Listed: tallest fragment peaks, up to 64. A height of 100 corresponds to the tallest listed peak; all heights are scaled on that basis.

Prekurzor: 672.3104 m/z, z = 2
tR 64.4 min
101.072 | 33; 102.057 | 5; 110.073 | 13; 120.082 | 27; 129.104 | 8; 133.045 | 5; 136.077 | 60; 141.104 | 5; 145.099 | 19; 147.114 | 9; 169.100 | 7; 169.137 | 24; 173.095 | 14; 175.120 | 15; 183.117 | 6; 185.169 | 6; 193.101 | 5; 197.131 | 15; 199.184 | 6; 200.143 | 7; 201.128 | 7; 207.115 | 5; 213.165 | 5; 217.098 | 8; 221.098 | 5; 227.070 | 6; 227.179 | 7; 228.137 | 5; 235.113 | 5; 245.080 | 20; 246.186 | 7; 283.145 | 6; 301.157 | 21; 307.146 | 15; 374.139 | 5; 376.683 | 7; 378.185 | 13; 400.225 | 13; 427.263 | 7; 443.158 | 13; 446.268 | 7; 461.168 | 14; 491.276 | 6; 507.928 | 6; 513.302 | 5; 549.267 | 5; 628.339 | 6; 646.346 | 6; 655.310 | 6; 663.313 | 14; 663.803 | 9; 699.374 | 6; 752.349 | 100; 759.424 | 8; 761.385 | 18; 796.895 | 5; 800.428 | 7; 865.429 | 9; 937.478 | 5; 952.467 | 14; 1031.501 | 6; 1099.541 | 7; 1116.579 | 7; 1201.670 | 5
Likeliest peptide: EDFSLPAYMDR
Estimated confidence: confident, 99%
Share of listed intensity explained: 42%; Backbone bonds with an ion: 5 of 10; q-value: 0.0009; Species: Homo sapiens; Termini: one end was not made by the enzyme; Order not shown by the fragments: E1-D2, P6-D10
Assigned peaks: 102.06 (a1), 120.08 (Imm-F), 136.08 (Imm-Y), 175.12 (y1), 227.07 (b2-18), 245.08 (b2), 374.14 (b3-18), 376.68 (y6^2), 461.17 (b4-18), 663.31 (precursor-18^2), 663.80 (precursor-17^2), 752.35 (y6), 865.43 (y7), 952.47 (y8), 1099.54 (y9)

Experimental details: Organism of origin: Homo sapiens. Recorded for this sample: strain: HK-2; material: cells. The proteins had been digested by trypsin. Acquired on Q Exactive with HCD.